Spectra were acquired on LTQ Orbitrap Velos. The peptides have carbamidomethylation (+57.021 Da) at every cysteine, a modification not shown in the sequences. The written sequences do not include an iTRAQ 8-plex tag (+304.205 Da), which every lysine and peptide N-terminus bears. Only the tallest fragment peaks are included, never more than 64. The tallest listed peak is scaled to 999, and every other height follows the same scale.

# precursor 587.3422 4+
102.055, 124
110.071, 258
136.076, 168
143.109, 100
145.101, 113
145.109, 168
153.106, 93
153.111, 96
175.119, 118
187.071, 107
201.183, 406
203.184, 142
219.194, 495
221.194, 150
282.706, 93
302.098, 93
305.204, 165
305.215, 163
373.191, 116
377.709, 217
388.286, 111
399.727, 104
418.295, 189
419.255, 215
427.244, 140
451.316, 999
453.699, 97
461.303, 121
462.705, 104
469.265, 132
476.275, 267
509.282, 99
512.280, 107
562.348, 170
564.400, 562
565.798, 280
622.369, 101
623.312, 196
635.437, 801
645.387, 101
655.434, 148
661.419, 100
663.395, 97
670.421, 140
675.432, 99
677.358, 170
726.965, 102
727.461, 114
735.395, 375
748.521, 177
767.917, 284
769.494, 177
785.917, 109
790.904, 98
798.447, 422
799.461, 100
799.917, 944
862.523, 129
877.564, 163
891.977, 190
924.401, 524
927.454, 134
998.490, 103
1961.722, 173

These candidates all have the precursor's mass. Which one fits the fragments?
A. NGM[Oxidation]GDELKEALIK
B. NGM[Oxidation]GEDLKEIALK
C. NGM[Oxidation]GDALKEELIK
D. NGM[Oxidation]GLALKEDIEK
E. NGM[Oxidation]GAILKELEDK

B: NGM[Oxidation]GEDLKEIALK.

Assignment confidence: secure
Explained peaks: imm. E 102.06 | internal GE 187.07 | y2(2+) 282.71 | internal GED 302.10 | whole tag 305.22 | b1 419.26 | y1 451.32 | b2 476.28 | internal KE 562.35 | y2 564.40 | b3 623.31 | y3 635.44 | y6(2+) 655.43 | internal DLK 661.42 | internal LKE 675.43 | b8(2+) 735.40 | y4 748.52 | y8(2+) 769.49 | b9(2+) 799.92 | y10(2+) 862.52 | y5 877.56 | b11(2+) 891.98 | b6 924.40